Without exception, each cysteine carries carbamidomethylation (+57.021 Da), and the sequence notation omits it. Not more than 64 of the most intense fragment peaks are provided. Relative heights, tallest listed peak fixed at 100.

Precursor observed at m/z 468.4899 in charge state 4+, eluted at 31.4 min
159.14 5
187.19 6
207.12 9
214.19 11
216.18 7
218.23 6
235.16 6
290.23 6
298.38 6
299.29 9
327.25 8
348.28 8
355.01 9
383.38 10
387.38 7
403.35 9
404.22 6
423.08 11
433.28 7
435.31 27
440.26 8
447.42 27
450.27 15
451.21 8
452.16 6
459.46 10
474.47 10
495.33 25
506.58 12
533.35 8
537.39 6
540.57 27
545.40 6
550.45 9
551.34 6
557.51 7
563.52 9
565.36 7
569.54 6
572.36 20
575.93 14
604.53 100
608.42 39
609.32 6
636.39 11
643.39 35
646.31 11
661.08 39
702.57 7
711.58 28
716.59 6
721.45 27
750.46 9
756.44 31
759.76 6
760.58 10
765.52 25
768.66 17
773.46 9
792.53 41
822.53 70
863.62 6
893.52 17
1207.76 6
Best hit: FSTNTLGAWHLAHPYR
Probability: 99%
Modified residues: none
Calculated monoisotopic mass: 1869.9275 Da
Bond coverage: 12 of 15
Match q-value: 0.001
Observed mass: 1869.930 Da
Identified fragments:
604.53  y10²⁺
792.53  b8
661.08  y11²⁺
643.39  y5
756.44  y6
711.58  y12²⁺
435.31  y3
447.42  y7²⁺
721.45  b7
540.57  y8²⁺
572.36  y4
768.66  y13²⁺
893.52  y7
450.27  b4
575.93  y9²⁺
636.39  a6
646.31  b6-H2O
403.35  y10³⁺
207.12  a2
533.35  b5-H2O
433.28  b4-NH3
702.57  y12-H2O²⁺
1207.76  y10
551.34  b5
235.16  b2
159.14  Imm-W

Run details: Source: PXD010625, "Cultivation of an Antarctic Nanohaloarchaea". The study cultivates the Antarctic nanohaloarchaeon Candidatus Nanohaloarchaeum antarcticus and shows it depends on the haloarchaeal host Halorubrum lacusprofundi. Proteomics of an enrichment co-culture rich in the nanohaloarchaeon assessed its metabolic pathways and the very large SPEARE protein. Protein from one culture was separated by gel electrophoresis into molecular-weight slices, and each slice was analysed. Recorded for this sample: run type: fraction series; organism: Candidatus Nanohaloarchaeum antarcticus with Halorubrum lacusprofundi (enrichment co-culture); material: cells (whole cell protein extract); extract: SDS-PAGE gel slice, in-gel trypsin digest; fraction: gel slice 175-315 kDa. Peptides were produced with trypsin as the protease. The instrument in this experiment was Orbitrap Fusion Lumos. Fragment tolerance: 0.5 m/z.